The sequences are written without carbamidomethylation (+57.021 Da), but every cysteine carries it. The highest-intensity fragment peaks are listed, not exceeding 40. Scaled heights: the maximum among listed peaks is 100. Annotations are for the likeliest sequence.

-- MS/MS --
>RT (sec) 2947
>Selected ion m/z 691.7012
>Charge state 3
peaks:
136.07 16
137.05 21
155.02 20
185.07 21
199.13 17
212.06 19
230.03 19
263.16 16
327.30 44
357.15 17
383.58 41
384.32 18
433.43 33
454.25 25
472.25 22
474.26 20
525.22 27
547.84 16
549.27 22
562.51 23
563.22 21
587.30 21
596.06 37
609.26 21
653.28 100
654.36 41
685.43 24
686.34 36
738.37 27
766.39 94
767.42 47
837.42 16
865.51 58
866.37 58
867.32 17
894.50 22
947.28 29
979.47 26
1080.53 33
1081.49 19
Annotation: 155.02 (y1) | 357.15 (y3) | 472.25 (y4) | 609.26 (y5) | 866.37 (y7) | 979.47 (y8) | 1080.53 (y9) | 474.26 (y12^3) | 454.25 (b4) | 525.22 (b5) | 263.16 (b5^2) | 653.28 (b6) | 766.39 (b7) | 383.58 (b7^2) | 865.51 (b8) | 433.43 (b8^2) | 547.84 (b10^2) | 894.50 (b16^2) | 137.05 (y1-H2O) | 327.30 (b6^2 or a3) | 767.42 (b7+i) | 867.32 (y7+i) | 1081.49 (y9+i)
Proposed sequence: R[Label:13C(6)15N(4)]STVAQLVQTLEQHDAMK[Label:13C(6)15N(2)]
P(correct): 0.99
PTMs: a heavy SILAC label on R1 and a heavy SILAC label on K18
Chemical formula: C74[13C]12H147N21[15N]6O29S
Error: +0.7 ppm
Explained intensity: 66%
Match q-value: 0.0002
Measured neutral mass: 2072.082 Da
Order not shown by the fragments: R1-V4, E12-Q13

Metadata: Sample source (organism): Saccharomyces cerevisiae. The study asks whether the conserved aspartic protease Ddi1 helps repair DNA-protein crosslinks in budding yeast. Chromatin from yeast lacking WSS1 and DDI1, complemented with either wild-type DDI1 or the protease-dead ddi1-D220A and treated with hydroxyurea, was compared by SILAC proteomics. Sample details: material: chromatin fraction. Protein digestion was performed with trypsin. Acquired on Orbitrap Fusion with HCD. Fragment tolerance: 0.5 m/z.